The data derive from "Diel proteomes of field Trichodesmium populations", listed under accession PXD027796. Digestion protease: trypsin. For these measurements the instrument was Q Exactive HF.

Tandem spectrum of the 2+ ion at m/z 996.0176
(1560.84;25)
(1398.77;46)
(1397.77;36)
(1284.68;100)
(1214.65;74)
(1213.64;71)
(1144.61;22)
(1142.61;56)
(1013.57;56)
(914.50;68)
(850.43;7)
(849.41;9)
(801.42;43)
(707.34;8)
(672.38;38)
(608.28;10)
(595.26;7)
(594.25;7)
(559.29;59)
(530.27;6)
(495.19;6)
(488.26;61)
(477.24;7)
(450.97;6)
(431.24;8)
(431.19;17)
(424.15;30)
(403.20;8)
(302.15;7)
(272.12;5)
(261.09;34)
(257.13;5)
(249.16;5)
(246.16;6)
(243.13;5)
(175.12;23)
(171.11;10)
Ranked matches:
1) AVMEYLAAEVLELAGNAAR (99%)
Error: +0.6 ppm
Bond coverage: 15 of 18
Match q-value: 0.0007
Measured neutral mass: 1990.021 Da
Specificity: one end was not made by the enzyme
Order not shown by the fragments: A1-V2, G15-A17
Labelled peaks:
m/z 1284.68: y13+
m/z 1214.65: y12+ 13C
m/z 1213.64: y12+
m/z 914.50: y9+
m/z 488.26: y5+
m/z 559.29: y6+
m/z 1013.57: y10+
m/z 1142.61: y11+
m/z 1398.77: y14+ 13C
m/z 801.42: y8+
m/z 672.38: y7+
m/z 1397.77: y14+
m/z 261.09: ME internal
m/z 424.15: MEY internal
m/z 1560.84: y15+
m/z 175.12: y1+
m/z 431.19: b4+
m/z 171.11: b2+
m/z 849.41: b8+
m/z 707.34: b6+
m/z 403.20: a4+
m/z 594.25: b5+
m/z 302.15: b3+
m/z 246.16: y2+
m/z 272.12: AAE internal